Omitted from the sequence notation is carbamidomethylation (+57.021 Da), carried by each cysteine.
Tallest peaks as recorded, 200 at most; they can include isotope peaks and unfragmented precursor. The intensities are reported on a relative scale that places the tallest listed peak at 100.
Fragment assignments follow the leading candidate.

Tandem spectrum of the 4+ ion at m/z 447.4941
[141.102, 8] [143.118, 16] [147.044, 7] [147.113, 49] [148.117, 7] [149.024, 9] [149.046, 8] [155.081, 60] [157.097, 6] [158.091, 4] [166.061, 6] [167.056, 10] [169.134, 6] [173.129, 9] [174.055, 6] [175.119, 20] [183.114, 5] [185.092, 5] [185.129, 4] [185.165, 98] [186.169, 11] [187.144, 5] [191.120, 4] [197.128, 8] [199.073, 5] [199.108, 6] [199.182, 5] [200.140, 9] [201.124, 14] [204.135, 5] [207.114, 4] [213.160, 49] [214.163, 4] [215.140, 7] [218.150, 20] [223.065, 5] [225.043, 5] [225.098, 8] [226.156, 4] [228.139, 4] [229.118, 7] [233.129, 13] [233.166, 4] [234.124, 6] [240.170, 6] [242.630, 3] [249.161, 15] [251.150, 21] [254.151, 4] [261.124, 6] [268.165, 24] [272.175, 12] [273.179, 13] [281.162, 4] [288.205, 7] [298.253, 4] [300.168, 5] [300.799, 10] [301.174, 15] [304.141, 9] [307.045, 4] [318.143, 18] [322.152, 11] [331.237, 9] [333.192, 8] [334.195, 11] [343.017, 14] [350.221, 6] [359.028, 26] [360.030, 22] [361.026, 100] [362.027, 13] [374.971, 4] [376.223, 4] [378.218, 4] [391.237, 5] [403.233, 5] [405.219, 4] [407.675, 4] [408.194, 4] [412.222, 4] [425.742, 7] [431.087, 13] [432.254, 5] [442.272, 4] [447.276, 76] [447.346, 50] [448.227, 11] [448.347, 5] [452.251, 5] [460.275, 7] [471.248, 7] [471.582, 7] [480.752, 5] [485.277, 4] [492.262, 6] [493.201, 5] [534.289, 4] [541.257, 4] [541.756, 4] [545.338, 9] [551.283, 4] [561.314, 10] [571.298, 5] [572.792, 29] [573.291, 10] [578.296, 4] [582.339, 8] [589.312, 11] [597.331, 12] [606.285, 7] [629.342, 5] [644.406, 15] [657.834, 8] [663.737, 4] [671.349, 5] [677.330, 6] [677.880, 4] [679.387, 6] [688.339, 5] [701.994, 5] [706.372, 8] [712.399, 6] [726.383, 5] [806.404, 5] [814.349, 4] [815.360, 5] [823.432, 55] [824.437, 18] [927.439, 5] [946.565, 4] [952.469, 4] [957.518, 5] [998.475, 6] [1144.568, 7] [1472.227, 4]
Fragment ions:
m/z 185.17: a2
m/z 823.43: y7
m/z 147.11: y1
m/z 213.16: b2
m/z 572.79: y10^2+
m/z 268.17: internal PGL
m/z 218.15: y2
m/z 318.14: internal YPG
m/z 824.44: y7 isotope
m/z 201.12: y2-NH3
m/z 597.33: y5
m/z 186.17: a2 isotope
m/z 322.15: internal PSH
m/z 589.31: internal PGLPSH
m/z 573.29: y10^2+ isotope
m/z 331.24: y3
m/z 200.14: y2-H2O
m/z 304.14: internal PSH-H2O
m/z 657.83: y12^2+
m/z 706.37: y13^2+
m/z 148.12: y1 isotope
m/z 606.29: internal PQ(+0.98)HEL
m/z 460.28: y4
m/z 1144.57: y10
m/z 471.25: y13^3+
m/z 471.58: y13^3+ isotope
m/z 677.33: internal PQ(+0.98)HELA
m/z 480.75: y8^2+
m/z 806.40: y7-NH3
m/z 493.20: internal PQ(+0.98)HE
m/z 629.34: y11^2+
m/z 726.38: y6
m/z 452.25: internal PGLPS
m/z 412.22: y7^2+
m/z 376.22: b3
m/z 214.16: b2 isotope
m/z 442.27: y4-H2O
Proposed peptide: VIYPGLPSHPQ(+0.98)HELAK
ID confidence: very high
Formula: C83H127N21O23; Theoretical neutral mass: 1785.9414 Da; Mass error: +3.3 ppm; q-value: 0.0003; Protein match: Cystathionine gamma-lyase (Cth, P18757); Location: 288-303; Protein's organism: Rattus norvegicus; Observed mass: 1785.947 Da

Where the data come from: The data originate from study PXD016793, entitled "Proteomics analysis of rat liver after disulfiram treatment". This sample is of Rattus norvegicus origin. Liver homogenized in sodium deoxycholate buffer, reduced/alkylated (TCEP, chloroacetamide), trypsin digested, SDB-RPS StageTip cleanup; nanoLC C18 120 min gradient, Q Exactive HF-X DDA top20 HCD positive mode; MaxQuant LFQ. The sample: strain: Sprague-Dawley; material: liver; treatment: none (standard diet alone); dose: 0 mg/kg body weight; medium: standard diet; time: 12 weeks. The digest was prepared with trypsin. The fragmentation method was HCD.